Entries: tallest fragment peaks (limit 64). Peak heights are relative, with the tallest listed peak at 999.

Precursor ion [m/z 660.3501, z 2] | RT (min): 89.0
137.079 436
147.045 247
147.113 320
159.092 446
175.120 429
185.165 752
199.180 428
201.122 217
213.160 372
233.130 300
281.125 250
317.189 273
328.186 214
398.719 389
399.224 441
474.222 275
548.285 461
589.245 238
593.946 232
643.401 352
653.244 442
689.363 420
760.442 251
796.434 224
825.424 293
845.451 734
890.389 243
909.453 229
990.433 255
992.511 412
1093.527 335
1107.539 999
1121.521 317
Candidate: LVDFGVSAQLDR
How sure: fairly high, 90%
Also possible: nothing close
Modified residues: none | Formula: C58H94N16O19 | Theoretical neutral mass: 1318.6881 Da | Matched intensity: 35% | Cleavages seen: 5 of 11 | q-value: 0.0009 | Stretches of unproven order: L1-V2, G5-V6, S7-D11
Matched peaks: 175.12 -> y1 | 185.17 -> a2 | 213.16 -> b2 | 328.19 -> b3 | 689.36 -> y6 | 845.45 -> y8 | 992.51 -> y9 | 1107.54 -> y10

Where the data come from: Source organism: Mus musculus. Proteolysis was carried out with trypsin. MS/MS on Orbitrap Exploris 480, fragmentation by HCD.